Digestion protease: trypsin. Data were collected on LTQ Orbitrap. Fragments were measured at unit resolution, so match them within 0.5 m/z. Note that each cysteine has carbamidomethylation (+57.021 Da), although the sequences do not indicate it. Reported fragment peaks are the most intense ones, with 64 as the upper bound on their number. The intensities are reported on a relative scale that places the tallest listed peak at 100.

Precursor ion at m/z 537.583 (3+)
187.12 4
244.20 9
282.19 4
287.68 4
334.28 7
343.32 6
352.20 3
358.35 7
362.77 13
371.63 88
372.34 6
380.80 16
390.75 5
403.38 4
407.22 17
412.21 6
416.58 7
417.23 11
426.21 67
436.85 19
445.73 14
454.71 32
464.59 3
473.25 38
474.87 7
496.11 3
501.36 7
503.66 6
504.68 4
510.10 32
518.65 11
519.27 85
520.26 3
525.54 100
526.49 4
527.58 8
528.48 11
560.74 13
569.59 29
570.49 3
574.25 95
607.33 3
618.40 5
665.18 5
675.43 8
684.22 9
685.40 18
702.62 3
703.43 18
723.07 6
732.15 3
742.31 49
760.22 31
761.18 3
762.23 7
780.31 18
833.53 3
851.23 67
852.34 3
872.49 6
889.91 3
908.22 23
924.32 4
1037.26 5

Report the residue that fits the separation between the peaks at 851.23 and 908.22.
They sit 56.99 apart, and that matches glycine (G) (residue mass 57.02).

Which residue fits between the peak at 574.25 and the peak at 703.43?
Observed 129.18, residue mass 129.04, matched to glutamate (E).

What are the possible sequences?
- GLHIEDDAGETDNPK | 99%

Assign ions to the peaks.
y2 244.20 | y5^2+ 287.68 | y6^2+ 352.20 | y3 358.35 | y7^2+ 380.80 | b7^2+ 390.75 | y8-18^2+ 407.22 | b8-18^2+ 417.23 | b8^2+ 426.21 | b9-18^2+ 445.73 | b9^2+ 454.71 | y4 473.25 | b10-18^2+ 510.10 | y14^3+ 518.65 | b10^2+ 519.27 | b11-18^2+ 560.74 | b11^2+ 569.59 | y5 574.25 | b6 665.18 | b13-18^2+ 675.43 | b13^2+ 684.22 | y6-18 685.40 | y6 703.43 | y7 760.22 | y7 isotope 761.18 | b7 780.31 | b8 851.23 | b8 isotope 852.34 | b9 908.22